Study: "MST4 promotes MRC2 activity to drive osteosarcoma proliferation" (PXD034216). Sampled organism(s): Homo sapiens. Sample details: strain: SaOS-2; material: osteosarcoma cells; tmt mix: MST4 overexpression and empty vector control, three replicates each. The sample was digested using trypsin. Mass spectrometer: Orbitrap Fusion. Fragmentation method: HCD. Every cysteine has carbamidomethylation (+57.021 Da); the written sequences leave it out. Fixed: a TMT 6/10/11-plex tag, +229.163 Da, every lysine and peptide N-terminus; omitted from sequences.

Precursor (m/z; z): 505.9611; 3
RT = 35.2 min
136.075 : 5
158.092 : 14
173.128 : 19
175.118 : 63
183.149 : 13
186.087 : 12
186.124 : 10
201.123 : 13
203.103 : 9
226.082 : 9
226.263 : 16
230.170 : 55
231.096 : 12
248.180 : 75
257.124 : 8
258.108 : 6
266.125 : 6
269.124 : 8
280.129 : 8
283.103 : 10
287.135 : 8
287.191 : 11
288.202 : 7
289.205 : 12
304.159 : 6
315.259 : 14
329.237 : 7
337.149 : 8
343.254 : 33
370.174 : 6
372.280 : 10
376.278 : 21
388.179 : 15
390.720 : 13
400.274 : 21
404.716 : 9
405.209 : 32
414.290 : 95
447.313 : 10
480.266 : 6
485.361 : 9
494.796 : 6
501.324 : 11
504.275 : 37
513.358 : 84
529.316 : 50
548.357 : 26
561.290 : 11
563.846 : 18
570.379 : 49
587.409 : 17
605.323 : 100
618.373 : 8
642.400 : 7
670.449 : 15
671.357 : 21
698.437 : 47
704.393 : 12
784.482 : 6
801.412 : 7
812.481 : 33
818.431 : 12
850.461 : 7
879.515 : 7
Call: IAVGQNVTVTER
Posterior probability: 99%
Chemical formula: C62[13C]4H115N18[15N]O21; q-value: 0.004; From protein: Desmoglein-2 (DSG2, Q14126); Position in protein: 1038-1049; Protein's organism: Homo sapiens
Peak labels:
158.092 → y1-NH3
173.128 → VT-CO internal
175.118 → y1
186.087 → GQ internal
201.123 → VT internal
203.103 → TE-CO internal
230.170 → tag ion
231.096 → TE internal
287.135 → y2-NH3
304.159 → y2
315.259 → a1
343.254 → b1
388.179 → y3-NH3
405.209 → y3
414.290 → b2
485.361 → a3
504.275 → y4
513.358 → b3
570.379 → b4
605.323 → y5
698.437 → b5
704.393 → y6
784.482 → a6
801.412 → y7-NH3
812.481 → b6
818.431 → y7